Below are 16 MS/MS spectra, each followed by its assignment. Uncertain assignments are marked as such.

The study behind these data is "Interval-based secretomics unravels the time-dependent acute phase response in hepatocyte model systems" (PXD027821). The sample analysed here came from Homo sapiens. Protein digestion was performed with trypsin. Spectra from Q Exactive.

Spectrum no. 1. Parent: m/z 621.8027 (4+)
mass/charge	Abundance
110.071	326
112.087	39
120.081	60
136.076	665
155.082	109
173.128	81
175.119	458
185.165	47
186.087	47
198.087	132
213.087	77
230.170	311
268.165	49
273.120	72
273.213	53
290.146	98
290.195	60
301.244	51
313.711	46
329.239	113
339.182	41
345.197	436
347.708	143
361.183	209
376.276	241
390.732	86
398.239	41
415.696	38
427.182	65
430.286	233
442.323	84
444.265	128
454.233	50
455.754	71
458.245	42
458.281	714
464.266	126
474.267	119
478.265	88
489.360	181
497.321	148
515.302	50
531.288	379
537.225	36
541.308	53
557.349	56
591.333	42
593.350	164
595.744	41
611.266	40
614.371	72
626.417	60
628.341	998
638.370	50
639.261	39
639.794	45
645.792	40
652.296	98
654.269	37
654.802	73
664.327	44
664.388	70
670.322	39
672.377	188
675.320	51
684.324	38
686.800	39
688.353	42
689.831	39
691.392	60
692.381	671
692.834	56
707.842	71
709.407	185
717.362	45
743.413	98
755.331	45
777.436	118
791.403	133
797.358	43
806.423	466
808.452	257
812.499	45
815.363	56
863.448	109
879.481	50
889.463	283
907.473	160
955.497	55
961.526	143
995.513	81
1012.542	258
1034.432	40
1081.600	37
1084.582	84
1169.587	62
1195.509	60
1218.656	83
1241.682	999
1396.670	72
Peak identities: none made
Peptide call: not identified
Neutral mass: 2483.182 Da

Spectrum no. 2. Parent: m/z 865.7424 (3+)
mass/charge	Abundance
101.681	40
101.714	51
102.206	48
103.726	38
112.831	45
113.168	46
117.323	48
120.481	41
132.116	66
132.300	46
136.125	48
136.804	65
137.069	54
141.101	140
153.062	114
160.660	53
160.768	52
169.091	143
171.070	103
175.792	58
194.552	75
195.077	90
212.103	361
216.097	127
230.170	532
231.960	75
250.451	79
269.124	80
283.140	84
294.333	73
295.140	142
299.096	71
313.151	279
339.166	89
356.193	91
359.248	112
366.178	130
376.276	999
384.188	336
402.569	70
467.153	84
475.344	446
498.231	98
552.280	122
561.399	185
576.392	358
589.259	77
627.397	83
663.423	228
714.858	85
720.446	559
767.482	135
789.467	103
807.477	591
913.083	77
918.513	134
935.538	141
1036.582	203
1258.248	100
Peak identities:
ion	m/z
y1	376.276
y2	475.344
y3	576.392
y4	663.423
y5	720.446
y6	807.477
y7	935.538
y8	1036.582
b3	283.140
b4	384.188
b6	552.280
y1-NH3	359.248
y6-H2O	789.467
y7-NH3	918.513
b4-H2O	366.178
a2	141.101
a4	356.193
int. PN	212.103
int. NT	216.097
int. PNT-H2O	295.140
int. PNT	313.151
int. PASGAN	498.231
tag ion	230.170
Peptide call: APNTPASGANGDGSM(ox)SQTQSGSTVK(tmt)
Match confidence: probable, 90%
Modifications: oxidation on M15 and a TMT 6/10/11-plex tag on K25
Mass error: -1.1 ppm
Neutral mass: 2594.205 Da
Order not shown by the fragments: A1-N3, P5-A6, S7-Q17

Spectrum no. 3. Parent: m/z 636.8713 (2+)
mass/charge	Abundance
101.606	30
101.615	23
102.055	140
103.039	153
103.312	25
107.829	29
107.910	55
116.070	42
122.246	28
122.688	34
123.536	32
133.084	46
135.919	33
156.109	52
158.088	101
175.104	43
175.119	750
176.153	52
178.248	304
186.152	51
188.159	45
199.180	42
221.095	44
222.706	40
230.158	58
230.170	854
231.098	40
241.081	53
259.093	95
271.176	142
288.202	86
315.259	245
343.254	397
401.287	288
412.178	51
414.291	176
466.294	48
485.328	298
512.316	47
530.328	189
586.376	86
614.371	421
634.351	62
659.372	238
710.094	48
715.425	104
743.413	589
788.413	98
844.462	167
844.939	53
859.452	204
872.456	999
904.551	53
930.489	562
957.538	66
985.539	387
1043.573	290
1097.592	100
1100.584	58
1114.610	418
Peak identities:
ion	m/z
y1	175.119
y2	288.202
y3	401.287
y4	530.328
y5	659.372
y6	788.413
y7	859.452
y8	930.489
b1	343.254
b2	414.291
b3	485.328
b4	614.371
b5	743.413
b6	872.456
b7	985.539
y2-NH3	271.176
y4-H2O	512.316
a1	315.259
a4	586.376
a6	844.462
a7	957.538
int. EQ(deam)-CO	231.098
int. EQ(deam)-H2O	241.081
int. EQ(deam)	259.093
imm(E)	102.055
tag ion	230.170
Peptide call: (tmt)-LAAEQ(deam)ELIR
Match confidence: secure, 99%
Modifications: a TMT 6/10/11-plex tag on the N-terminus and deamidation on Q5
Mass error: -0.6 ppm
Neutral mass: 1271.728 Da
Order not shown by the fragments: none

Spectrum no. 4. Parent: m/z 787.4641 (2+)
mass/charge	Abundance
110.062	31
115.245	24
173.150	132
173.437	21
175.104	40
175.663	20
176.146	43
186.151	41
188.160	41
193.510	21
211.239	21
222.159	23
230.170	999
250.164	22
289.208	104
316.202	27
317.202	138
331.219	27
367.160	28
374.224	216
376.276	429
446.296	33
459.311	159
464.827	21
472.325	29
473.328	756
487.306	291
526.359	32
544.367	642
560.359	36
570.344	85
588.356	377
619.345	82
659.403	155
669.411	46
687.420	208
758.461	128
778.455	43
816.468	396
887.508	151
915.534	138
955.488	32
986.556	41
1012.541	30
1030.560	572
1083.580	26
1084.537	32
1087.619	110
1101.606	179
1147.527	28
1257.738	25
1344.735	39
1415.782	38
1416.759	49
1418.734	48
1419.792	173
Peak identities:
ion	m/z
y1	376.276
y2	473.328
y3	544.367
y5	758.461
y6	887.508
y8	1087.619
y10	1257.738
b1	317.202
b2	374.224
b3	487.306
b4	588.356
b5	687.420
b6	816.468
b7	915.534
b8	1030.560
b9	1101.606
y3-H2O	526.359
b4-H2O	570.344
b5-H2O	669.411
b8-H2O	1012.541
b9-H2O	1083.580
a1	289.208
a3	459.311
a4	560.359
prec-H2O^2	778.455
tag ion	230.170
Peptide call: (tmt)-SGLTVEVDAPK(tmt)
Match confidence: secure, 99%
Modifications: a TMT 6/10/11-plex tag on the N-terminus and a TMT 6/10/11-plex tag on K11
Mass error: +0.5 ppm
Neutral mass: 1572.914 Da
Order not shown by the fragments: none

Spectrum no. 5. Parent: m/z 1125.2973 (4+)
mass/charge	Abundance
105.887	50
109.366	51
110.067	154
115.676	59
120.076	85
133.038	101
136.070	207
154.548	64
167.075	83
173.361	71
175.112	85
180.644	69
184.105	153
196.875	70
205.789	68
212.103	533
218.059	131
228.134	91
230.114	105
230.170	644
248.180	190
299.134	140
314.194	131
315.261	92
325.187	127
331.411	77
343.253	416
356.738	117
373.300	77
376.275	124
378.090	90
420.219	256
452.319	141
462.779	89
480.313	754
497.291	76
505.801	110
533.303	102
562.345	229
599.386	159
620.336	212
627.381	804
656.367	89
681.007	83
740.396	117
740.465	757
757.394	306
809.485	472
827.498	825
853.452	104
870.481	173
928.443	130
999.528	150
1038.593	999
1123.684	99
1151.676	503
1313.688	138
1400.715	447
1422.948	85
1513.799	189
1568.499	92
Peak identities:
ion	m/z
y4	420.219
y5	533.303
y6	620.336
y7	757.394
y8	870.481
y9	999.528
y12	1313.688
y13	1400.715
y14	1513.799
b1	343.253
b2	480.313
b3	627.381
b3^2	314.194
b4	740.465
b5	827.498
b6^2	462.779
b7	1038.593
b8	1151.676
y8-NH3	853.452
b5-H2O	809.485
a1	315.261
a2	452.319
a3	599.386
a8	1123.684
int. PN	212.103
int. C(cam)G	218.059
int. NI	228.134
int. TQ	230.114
int. SPN	299.134
int. PNI	325.187
int. C(cam)C(cam)G	378.090
tag ion	230.170
Peptide call: (tmt)-IHFISPNIYC(cam)C(cam)GAGTAADTDM(ox)TTQLISSNLELHSLSTGR selected as M+1
Match confidence: probable, 90%
Modifications: a TMT 6/10/11-plex tag on the N-terminus, carbamidomethylation on C10, carbamidomethylation on C11 and oxidation on M21
Neutral mass: 4497.160 Da (M+1 peak)
Order not shown by the fragments: Y9-L25, S28-L30, S36-R39

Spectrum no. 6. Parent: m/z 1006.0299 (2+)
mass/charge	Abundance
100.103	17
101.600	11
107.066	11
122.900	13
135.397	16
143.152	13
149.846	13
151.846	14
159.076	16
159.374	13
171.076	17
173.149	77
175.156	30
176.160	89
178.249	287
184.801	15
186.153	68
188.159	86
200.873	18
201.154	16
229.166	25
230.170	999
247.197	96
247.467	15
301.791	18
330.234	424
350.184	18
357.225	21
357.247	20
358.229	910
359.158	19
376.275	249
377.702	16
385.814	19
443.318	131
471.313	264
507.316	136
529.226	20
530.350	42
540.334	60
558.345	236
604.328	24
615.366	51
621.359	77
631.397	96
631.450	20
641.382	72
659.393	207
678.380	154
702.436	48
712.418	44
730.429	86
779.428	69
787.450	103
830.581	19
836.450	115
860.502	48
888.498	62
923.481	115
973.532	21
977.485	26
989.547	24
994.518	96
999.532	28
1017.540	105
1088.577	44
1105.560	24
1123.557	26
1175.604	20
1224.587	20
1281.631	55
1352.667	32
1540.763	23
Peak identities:
ion	m/z
y1	376.275
y2	507.316
y3	621.359
y4	678.380
y5	779.428
y6	836.450
y7	923.481
y8	994.518
y9	1123.557
y11	1281.631
y12	1352.667
b1	358.229
b2	471.313
b3	558.345
b4	659.393
b5	730.429
b6	787.450
b7	888.498
b8	1017.540
b9	1088.577
b10	1175.604
y3-NH3	604.328
y8-NH3	977.485
y9-H2O	1105.560
b3-H2O	540.334
b4-H2O	641.382
b5-H2O	712.418
b8-H2O	999.532
a1	330.234
a2	443.318
a3	530.350
a4	631.397
a5	702.436
a7	860.502
a8	989.547
int. GT	159.076
int. AGTE	359.158
tag ion	230.170
Peptide call: (tmt)-QISTAGTEASGTGNMK(tmt)
Match confidence: secure, 99%
Modifications: a TMT 6/10/11-plex tag on the N-terminus and a TMT 6/10/11-plex tag on K16
Mass error: -0.2 ppm
Neutral mass: 2010.045 Da
Order not shown by the fragments: none

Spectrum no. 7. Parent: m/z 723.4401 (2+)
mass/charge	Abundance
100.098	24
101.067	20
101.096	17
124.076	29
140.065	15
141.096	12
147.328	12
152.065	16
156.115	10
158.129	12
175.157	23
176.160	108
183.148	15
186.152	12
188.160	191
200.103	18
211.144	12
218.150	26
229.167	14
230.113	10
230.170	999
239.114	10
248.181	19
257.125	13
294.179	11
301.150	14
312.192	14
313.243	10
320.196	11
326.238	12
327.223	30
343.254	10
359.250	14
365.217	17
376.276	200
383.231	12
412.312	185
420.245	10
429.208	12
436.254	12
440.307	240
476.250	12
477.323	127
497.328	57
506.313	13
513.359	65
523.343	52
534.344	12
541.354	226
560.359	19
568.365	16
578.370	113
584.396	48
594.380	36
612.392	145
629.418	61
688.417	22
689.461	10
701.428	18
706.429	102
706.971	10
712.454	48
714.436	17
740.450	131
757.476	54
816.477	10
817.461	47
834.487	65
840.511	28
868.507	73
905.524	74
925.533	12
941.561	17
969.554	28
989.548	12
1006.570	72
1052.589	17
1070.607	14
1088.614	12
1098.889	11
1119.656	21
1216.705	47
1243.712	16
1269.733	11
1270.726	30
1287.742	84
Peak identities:
ion	m/z
y1	376.276
y2	477.323
y3	578.370
y4	706.429
y5	834.487
y6	905.524
y7	1006.570
y8	1119.656
b1	327.223
b2	440.307
b3	541.354
b4	612.392
b5	740.450
b6	868.507
b7	969.554
b8	1070.607
y1-NH3	359.250
y3-H2O	560.359
y4-H2O	688.417
y5-H2O	816.477
y5-NH3	817.461
y7-NH3	989.548
b3-H2O	523.343
b4-H2O	594.380
b8-H2O	1052.589
a2	412.312
a3	513.359
a4	584.396
a5	712.454
a6	840.511
a7	941.561
prec-H2O^2	714.436
int. AQ	200.103
int. QT	230.113
int. QQ	257.125
int. TAQ	301.150
int. TAQQ	429.208
tag ion	230.170
Peptide call: (tmt)-PLTAQQTTK(tmt)
Match confidence: secure, 99%
Modifications: a TMT 6/10/11-plex tag on the N-terminus and a TMT 6/10/11-plex tag on K9
Mass error: +0.1 ppm
Neutral mass: 1444.866 Da
Order not shown by the fragments: none

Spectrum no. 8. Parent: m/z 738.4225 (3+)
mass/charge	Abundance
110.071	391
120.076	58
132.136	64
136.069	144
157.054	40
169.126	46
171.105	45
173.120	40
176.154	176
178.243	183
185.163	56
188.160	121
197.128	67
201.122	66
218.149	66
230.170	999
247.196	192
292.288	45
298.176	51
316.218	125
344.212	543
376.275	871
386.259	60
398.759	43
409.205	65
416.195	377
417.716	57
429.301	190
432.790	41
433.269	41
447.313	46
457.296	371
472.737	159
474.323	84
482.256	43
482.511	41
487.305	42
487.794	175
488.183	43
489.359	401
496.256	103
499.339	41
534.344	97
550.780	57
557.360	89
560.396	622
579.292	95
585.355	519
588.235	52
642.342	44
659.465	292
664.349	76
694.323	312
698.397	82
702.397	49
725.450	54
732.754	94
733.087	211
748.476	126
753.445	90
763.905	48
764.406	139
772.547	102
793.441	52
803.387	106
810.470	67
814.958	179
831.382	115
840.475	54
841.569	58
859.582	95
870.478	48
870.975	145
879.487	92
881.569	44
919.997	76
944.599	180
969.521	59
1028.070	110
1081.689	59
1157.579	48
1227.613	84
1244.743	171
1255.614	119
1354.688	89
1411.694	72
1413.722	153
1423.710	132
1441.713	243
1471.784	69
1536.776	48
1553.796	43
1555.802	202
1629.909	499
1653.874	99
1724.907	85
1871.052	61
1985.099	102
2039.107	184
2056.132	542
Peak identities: none made
Peptide call: no reliable match
Neutral mass: 2212.246 Da

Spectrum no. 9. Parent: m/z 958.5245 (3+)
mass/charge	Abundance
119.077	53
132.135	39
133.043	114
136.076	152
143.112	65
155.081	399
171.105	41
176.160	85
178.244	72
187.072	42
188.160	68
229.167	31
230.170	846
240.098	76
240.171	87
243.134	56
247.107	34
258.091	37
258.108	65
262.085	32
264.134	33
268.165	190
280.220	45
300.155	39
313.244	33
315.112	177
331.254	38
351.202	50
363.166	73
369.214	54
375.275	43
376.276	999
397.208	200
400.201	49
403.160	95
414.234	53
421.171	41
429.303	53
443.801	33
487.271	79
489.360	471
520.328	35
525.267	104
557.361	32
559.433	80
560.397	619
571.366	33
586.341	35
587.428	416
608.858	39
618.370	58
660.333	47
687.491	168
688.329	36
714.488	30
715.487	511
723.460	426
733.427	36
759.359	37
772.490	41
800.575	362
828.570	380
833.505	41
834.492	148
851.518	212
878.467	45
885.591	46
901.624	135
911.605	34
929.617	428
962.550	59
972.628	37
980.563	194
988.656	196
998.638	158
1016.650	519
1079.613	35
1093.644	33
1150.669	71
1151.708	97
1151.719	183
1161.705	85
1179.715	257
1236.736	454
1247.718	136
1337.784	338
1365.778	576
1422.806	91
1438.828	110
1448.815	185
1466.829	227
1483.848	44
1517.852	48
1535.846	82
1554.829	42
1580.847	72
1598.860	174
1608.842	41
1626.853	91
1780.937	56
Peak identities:
ion	m/z
y1	376.276
y2	489.360
y3	560.397
y4	723.460
y5	851.518
y6	980.563
y7	1093.644
y8	1150.669
y9	1247.718
b1	587.428
b2	715.487
b3	828.570
b4	929.617
b5	1016.650
b6	1179.715
b7	1236.736
b8	1365.778
b9	1466.829
b10	1626.853
b12	1780.937
y5-NH3	834.492
y6-H2O	962.550
b4-H2O	911.605
b5-H2O	998.638
b6-H2O	1161.705
b9-H2O	1448.815
b10-H2O	1608.842
a1	559.433
a2	687.491
a3	800.575
a4	901.624
a5	988.656
a6	1151.719
a8	1337.784
a9	1438.828
a10	1598.860
int. PG	155.081
int. GE	187.072
int. EQ-H2O	240.098
int. LE	243.134
int. C(cam)P	258.091
int. EQ	258.108
int. TC(cam)	262.085
int. PGL	268.165
int. GLE	300.155
int. C(cam)PG	315.112
int. QYA	363.166
int. PGLE	397.208
int. EQY-H2O	403.160
int. EQY	421.171
int. PGLEQ	525.267
int. PGLEQY	688.329
imm(C(cam))	133.043
imm(Y)	136.076
tag ion	230.170
Peptide call: (tmt)-K(tmt)QITSYGETC(cam)PGLEQYAIK(tmt)
Match confidence: secure, 99%
Modifications: a TMT 6/10/11-plex tag on the N-terminus, a TMT 6/10/11-plex tag on K1, carbamidomethylation on C10 and a TMT 6/10/11-plex tag on K19
Mass error: -3.4 ppm
Neutral mass: 2872.552 Da
Order not shown by the fragments: none

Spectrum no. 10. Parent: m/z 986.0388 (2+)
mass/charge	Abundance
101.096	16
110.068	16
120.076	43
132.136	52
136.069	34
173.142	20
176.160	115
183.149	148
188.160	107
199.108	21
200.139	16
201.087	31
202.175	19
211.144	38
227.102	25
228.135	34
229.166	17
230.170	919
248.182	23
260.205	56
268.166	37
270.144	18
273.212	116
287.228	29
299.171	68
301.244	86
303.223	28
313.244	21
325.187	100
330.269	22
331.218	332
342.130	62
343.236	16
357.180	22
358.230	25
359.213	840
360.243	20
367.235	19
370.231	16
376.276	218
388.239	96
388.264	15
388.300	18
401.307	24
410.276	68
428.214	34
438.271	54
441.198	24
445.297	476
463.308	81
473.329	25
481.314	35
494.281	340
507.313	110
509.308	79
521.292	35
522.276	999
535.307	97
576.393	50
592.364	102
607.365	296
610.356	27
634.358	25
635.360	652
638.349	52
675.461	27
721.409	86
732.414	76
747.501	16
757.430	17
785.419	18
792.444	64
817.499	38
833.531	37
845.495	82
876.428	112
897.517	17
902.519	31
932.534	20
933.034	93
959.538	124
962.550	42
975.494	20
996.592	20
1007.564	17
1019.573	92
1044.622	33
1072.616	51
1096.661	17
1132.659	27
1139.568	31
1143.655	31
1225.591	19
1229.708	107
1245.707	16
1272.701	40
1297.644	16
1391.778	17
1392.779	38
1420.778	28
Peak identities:
ion	m/z
y1	376.276
y2	463.308
y3	576.393
y4	675.461
y6	833.531
y7	996.592
b1	331.218
b2	388.239
b3	535.307
b6	876.428
b7	975.494
b9	1225.591
y2-H2O	445.297
b2-H2O	370.231
a1	303.223
a2	360.243
a3	507.313
tag ion	230.170
Peptide call: (tmt)-TGFPEDVYSAVLSK(tmt)
Match confidence: probable, 90%
Modifications: a TMT 6/10/11-plex tag on the N-terminus and a TMT 6/10/11-plex tag on K14
Mass error: -6.9 ppm
Neutral mass: 1970.063 Da
Order not shown by the fragments: P4-D6

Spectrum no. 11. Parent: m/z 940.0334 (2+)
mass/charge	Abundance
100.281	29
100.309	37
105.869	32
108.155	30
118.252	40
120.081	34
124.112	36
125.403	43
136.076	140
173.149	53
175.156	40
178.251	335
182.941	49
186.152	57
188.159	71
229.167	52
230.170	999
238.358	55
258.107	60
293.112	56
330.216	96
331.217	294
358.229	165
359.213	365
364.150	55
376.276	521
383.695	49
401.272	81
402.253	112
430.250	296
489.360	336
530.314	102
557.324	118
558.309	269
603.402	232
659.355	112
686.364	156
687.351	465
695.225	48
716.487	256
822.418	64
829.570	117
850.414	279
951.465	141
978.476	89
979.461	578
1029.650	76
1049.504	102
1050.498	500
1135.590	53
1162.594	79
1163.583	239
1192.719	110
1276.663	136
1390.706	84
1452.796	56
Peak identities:
ion	m/z
y1	376.276
y2	489.360
y3	603.402
y4	716.487
y5	829.570
y7	1029.650
y8	1192.719
b1	359.213
b2	430.250
b3	558.309
b4	687.351
b5	850.414
b6	979.461
b7	1050.498
b8	1163.583
b9	1276.663
b10	1390.706
a1	331.217
a2	402.253
a3	530.314
a4	659.355
a5	822.418
a6	951.465
a8	1135.590
int. QE	258.107
int. EY	293.112
int. YEA	364.150
imm(Y)	136.076
tag ion	230.170
Peptide call: (tmt)-Q(deam)AQEYEALLNIK(tmt)
Match confidence: secure, 98%
Modifications: a TMT 6/10/11-plex tag on the N-terminus, deamidation on Q1 and a TMT 6/10/11-plex tag on K12
Mass error: +1.0 ppm
Neutral mass: 1878.052 Da
Order not shown by the fragments: none

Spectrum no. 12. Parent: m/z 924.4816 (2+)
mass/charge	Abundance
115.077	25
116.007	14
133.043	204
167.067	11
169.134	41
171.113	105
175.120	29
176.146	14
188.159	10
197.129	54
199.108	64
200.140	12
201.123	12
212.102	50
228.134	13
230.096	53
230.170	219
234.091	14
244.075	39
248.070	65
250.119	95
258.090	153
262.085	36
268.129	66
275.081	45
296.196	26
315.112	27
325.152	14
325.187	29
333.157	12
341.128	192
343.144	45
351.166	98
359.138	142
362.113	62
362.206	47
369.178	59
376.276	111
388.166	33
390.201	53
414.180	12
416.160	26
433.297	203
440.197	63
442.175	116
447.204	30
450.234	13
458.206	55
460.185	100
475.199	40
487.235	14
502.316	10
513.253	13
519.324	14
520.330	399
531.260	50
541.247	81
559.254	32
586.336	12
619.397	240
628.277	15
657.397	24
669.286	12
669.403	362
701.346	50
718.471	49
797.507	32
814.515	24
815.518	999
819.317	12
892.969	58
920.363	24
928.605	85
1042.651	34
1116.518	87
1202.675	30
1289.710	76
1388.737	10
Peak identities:
ion	m/z
y1	376.276
y2	433.297
y3	520.330
y4	619.397
y5	718.471
y6	815.518
y7	928.605
y8	1042.651
y9	1202.675
y10	1289.710
b2	199.108
b3	359.138
b4	460.185
b5	559.254
b8	920.363
y3-H2O	502.316
y6-H2O	797.507
b3-H2O	341.128
b4-H2O	442.175
b5-H2O	541.247
b6-H2O	628.277
a2	171.113
a5	531.260
int. PV-CO	169.134
int. PV	197.129
int. NI-CO	200.140
int. TV	201.123
int. NI	228.134
int. PC(cam)-CO	230.096
int. C(cam)T-CO	234.091
int. C(cam)T-H2O	244.075
int. SC(cam)	248.070
int. PC(cam)	258.090
int. C(cam)T	262.085
int. C(cam)N	275.081
int. PVV	296.196
int. NIP	325.187
int. SC(cam)N	362.113
int. C(cam)NI	388.166
int. PC(cam)TV	458.206
int. SC(cam)NI	475.199
imm(C(cam))	133.043
tag ion	230.170
Peptide call: TPC(cam)TVSC(cam)NIPVVSGK(tmt)
Match confidence: secure, 99%
Modifications: carbamidomethylation on C3, carbamidomethylation on C7 and a TMT 6/10/11-plex tag on K15
Mass error: +0.1 ppm
Neutral mass: 1846.949 Da
Order not shown by the fragments: T1-P2

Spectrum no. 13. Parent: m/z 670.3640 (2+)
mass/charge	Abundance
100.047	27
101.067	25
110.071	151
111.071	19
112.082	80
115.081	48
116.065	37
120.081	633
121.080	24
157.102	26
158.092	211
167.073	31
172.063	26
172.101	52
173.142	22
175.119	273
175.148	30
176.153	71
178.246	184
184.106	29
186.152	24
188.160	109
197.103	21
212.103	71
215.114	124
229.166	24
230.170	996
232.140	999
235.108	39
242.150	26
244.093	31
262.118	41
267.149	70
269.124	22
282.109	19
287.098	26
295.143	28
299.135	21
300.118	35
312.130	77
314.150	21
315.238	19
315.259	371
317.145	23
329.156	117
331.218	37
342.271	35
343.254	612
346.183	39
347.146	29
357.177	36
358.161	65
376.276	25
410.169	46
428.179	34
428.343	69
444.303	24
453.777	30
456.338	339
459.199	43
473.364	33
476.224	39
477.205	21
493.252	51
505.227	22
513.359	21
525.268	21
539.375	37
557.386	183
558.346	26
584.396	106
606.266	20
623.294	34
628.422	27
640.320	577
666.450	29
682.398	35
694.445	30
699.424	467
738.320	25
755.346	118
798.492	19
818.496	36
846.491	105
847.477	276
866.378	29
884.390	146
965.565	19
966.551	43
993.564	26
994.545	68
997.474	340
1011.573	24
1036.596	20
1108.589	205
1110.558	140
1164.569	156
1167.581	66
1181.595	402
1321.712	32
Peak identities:
ion	m/z
y1	175.119
y2	232.140
y3	346.183
y4	493.252
y5	640.320
y6	755.346
y7	884.390
y8	997.474
b1	343.254
b2	456.338
b5	847.477
b6	994.545
b7	1108.589
y1-NH3	158.092
y2-NH3	215.114
y3-NH3	329.156
y4-NH3	476.224
y5-NH3	623.294
y6-NH3	738.320
y7-H2O	866.378
b4-H2O	682.398
a1	315.259
a2	428.343
a3	557.386
a6	966.551
int. FN	262.118
int. FF-CO	267.149
int. FF	295.143
int. LQ(deam)D	358.161
int. DFF	410.169
int. LQ(deam)DF	505.227
imm(F)	120.081
tag ion	230.170
Peptide call: (tmt)-LLQ(deam)DFFNGR
Match confidence: secure, 98%
Modifications: a TMT 6/10/11-plex tag on the N-terminus and deamidation on Q3
Mass error: -0.0 ppm
Neutral mass: 1338.713 Da
Order not shown by the fragments: none

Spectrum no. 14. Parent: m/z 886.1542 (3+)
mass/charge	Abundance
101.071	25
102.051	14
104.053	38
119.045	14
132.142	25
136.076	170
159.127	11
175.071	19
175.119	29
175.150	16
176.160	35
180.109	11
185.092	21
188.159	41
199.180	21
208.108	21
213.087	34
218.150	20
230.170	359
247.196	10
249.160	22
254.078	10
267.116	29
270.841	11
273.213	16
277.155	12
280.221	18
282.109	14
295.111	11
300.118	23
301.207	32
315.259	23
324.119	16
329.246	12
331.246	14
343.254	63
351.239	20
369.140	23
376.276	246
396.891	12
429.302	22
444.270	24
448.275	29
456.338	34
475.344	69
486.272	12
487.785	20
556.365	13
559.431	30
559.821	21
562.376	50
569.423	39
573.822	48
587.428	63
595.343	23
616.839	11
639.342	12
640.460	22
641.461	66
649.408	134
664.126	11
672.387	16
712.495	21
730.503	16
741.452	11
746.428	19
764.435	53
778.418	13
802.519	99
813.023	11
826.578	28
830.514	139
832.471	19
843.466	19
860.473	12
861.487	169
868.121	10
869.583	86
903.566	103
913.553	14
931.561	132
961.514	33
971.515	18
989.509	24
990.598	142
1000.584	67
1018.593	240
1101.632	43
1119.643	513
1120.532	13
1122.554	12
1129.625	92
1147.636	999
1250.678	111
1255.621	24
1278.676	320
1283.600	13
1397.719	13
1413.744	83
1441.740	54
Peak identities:
ion	m/z
y1	376.276
y2	475.344
y3	562.376
y4	649.408
y5	764.435
y6	861.487
b1	587.428
b3^2	351.239
b4	830.514
b5	931.561
b6	1018.593
b7	1147.636
b8	1278.676
b9	1441.740
y5-H2O	746.428
y7-H2O^2	486.272
b5-H2O	913.553
b6-H2O	1000.584
b7-H2O	1129.625
a1	559.431
a4	802.519
a5	903.566
a6	990.598
a7	1119.643
a8	1250.678
a9	1413.744
int. SS	175.071
int. PD-CO	185.092
int. PD	213.087
int. YL-CO	249.160
int. MY-CO	267.116
int. YL	277.155
int. PDS-H2O	282.109
int. MY	295.111
int. PDS	300.118
imm(Q)	101.071
imm(M)	104.053
imm(Y)	136.076
tag ion	230.170
Peptide call: (tmt)-K(tmt)GGETSEMYLIQPDSSVK(tmt)
Match confidence: secure, 99%
Modifications: a TMT 6/10/11-plex tag on the N-terminus, a TMT 6/10/11-plex tag on K1 and a TMT 6/10/11-plex tag on K18
Mass error: +0.4 ppm
Neutral mass: 2655.441 Da
Order not shown by the fragments: L10-Q12

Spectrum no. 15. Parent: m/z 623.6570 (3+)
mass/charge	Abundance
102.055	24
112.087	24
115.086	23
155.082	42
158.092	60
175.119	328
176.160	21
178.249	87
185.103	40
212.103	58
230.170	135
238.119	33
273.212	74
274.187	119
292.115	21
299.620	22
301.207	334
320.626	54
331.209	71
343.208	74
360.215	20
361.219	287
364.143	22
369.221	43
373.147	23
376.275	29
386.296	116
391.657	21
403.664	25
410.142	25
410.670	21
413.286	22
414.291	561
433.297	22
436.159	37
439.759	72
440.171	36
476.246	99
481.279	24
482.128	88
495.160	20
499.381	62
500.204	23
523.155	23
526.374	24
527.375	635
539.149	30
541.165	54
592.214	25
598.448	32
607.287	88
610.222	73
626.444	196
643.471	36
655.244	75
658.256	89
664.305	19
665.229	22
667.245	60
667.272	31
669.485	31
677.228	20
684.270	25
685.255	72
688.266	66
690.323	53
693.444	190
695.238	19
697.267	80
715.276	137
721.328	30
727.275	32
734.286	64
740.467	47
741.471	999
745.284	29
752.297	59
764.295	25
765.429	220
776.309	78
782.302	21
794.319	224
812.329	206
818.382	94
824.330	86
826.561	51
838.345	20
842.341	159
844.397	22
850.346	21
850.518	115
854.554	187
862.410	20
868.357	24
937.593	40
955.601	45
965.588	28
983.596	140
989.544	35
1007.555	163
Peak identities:
ion	m/z
y1	175.119
y2	274.187
y3	361.219
y4	476.246
y5	607.287
y8	862.410
b1	301.207
b2	414.291
b3	527.375
b4	626.444
b5	765.429
b7	1007.555
y1-NH3	158.092
y3-H2O	343.208
y6-H2O	690.323
y8-H2O	844.397
b7-H2O	989.544
a1	273.212
a2	386.296
a3	499.381
a4	598.448
int. PG	155.082
imm(E)	102.055
imm(R-NH3)	112.087
tag ion	230.170
Peptide call: (tmt)-AILVDLEPGTMDSVR with an aluminium ion in place of three protons (+23.958 Da) (unlocalised)
Match confidence: probable, 90%
Neutral mass: 1867.949 Da

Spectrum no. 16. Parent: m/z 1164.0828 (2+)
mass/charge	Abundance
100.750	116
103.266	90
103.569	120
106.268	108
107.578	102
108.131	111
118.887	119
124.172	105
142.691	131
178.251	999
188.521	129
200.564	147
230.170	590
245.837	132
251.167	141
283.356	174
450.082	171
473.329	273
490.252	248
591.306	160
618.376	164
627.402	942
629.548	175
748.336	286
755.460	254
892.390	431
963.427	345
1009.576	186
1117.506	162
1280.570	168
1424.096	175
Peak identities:
ion	m/z
y2	473.329
y4	627.402
y6	755.460
b2	490.252
b4	748.336
b6	892.390
b7	963.427
b9	1117.506
a3	591.306
tag ion	230.170
Peptide call: (tmt)-MEEESGAPGVPSGN(deam)GAPGPK(tmt)
Match confidence: probable, 85%
Modifications: a TMT 6/10/11-plex tag on the N-terminus, deamidation on N14 and a TMT 6/10/11-plex tag on K20
Mass error: -0.3 ppm
Neutral mass: 2326.151 Da
Order not shown by the fragments: M1-E2, S5-G6, P8-G9, V10-N14, G15-A16, P17-G18, P19-K20